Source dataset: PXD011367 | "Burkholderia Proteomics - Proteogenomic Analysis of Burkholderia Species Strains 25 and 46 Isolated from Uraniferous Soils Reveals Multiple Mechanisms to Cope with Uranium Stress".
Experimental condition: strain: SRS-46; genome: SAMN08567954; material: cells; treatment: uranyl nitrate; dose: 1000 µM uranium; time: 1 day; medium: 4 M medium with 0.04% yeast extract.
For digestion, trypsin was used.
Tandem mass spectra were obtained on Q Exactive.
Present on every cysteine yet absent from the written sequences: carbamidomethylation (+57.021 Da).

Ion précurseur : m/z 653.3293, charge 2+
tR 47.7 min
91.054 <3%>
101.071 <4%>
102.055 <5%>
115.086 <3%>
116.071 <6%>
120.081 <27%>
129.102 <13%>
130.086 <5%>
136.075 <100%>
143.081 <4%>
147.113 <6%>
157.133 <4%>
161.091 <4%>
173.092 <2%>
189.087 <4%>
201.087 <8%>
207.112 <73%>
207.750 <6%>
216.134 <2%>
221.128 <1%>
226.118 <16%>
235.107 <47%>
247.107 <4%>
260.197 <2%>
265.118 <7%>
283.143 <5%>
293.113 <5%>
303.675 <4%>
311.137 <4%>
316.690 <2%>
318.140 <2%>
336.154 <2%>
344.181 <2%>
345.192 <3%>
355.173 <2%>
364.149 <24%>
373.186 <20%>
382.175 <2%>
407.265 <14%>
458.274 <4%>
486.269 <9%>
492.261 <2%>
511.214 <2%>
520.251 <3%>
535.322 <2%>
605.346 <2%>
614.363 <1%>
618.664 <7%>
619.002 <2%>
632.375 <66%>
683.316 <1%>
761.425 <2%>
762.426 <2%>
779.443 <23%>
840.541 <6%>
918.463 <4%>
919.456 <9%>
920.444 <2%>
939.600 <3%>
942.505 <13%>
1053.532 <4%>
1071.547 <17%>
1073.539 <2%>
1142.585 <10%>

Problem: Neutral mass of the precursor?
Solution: The value is 1304.644 Da, the product of (m/z − 1.00728) and 2.

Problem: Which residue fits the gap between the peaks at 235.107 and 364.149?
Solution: The gap is 129.042, which matches glutamate (E), residue mass 129.043.

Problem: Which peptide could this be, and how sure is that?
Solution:
* YAEYFPQFLK, 99%

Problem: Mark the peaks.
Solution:
101.07 imm Q
102.06 imm E
120.08 imm F
129.10 y1-H2O
130.09 y1-NH3
136.08 imm Y
147.11 y1
173.09 internal-AE-CO
201.09 internal-AE
207.11 a2
226.12 internal-PQ
235.11 b2
260.20 y2
265.12 internal-EY-CO
283.14 internal-YF-CO
293.11 internal-EY
311.14 internal-YF
316.69 y5 2+
336.15 a3
364.15 b3
373.19 internal-FPQ
407.27 y3
486.27 internal-PQFL
511.21 internal-AEYF
520.25 internal-FPQF
535.32 y4
632.38 y5
779.44 y6
942.51 y7
1053.53 y8-H2O
1071.55 y8
1142.59 y9